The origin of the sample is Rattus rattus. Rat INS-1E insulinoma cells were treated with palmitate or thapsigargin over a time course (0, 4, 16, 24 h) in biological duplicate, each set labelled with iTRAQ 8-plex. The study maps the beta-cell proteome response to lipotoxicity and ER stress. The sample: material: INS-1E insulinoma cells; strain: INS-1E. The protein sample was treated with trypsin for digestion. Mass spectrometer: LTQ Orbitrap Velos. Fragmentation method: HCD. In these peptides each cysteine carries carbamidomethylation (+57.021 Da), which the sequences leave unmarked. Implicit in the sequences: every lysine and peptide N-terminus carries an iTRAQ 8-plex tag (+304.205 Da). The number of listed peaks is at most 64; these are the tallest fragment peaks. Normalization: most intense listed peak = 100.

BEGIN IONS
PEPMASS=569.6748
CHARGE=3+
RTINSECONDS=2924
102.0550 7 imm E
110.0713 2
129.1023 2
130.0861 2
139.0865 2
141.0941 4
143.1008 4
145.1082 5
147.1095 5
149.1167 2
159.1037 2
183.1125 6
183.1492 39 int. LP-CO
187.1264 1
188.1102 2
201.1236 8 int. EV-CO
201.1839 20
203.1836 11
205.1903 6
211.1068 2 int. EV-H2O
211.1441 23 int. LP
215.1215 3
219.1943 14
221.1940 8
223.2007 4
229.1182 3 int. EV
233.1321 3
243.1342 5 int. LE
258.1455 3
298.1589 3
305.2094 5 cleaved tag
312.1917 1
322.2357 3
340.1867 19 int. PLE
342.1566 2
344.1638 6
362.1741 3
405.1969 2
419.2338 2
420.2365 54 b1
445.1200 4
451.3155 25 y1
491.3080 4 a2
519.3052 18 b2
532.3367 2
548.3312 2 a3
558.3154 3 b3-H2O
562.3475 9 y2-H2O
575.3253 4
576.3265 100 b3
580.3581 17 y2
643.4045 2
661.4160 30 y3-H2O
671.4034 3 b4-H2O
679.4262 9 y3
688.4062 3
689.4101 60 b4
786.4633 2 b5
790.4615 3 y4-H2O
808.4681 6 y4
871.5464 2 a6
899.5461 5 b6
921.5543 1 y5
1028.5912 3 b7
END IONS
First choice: DVGLPLEVEK (99%)
Monoisotopic mass: 1706.0076 Da | Precursor error: -2.9 ppm | Explained intensity: 76% | Bonds covered: 9 of 9 | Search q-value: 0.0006 | Observed mass: 1706.003 Da